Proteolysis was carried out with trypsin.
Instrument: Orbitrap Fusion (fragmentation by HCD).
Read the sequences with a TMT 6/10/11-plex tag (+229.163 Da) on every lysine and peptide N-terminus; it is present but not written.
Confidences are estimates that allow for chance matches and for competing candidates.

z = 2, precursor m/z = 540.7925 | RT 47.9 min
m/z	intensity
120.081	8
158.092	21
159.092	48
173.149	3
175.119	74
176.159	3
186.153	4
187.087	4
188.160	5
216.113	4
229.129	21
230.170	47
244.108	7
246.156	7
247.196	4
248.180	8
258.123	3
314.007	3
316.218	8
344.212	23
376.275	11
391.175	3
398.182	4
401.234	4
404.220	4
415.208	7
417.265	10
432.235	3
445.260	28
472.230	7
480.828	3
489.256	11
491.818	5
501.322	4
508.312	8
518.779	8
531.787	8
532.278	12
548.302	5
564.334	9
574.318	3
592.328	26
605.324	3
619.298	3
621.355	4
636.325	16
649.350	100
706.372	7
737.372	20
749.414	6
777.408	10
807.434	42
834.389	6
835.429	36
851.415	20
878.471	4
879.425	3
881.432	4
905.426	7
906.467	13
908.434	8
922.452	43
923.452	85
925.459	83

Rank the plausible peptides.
{"NTFGWAR": "very high"}

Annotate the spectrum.
120.08 immonium F, 158.09 y1-NH3, 159.09 immonium W, 175.12 y1, 216.11 int(GW-CO), 229.13 y2-NH3, 230.17 tag ion, 244.11 int(GW), 246.16 y2, 258.12 int(WA), 316.22 a1, 344.21 b1, 391.18 int(FGW), 415.21 y3-NH3, 417.27 a2, 432.24 y3, 445.26 b2, 472.23 y4-NH3, 489.26 y4, 531.79 p-H2O++, 532.28 p-NH3++, 564.33 a3, 574.32 b3-H2O, 592.33 b3, 619.30 y5-NH3, 621.36 a4, 636.33 y5, 649.35 b4, 737.37 y6, 807.43 a5, 835.43 b5, 878.47 a6, 906.47 b6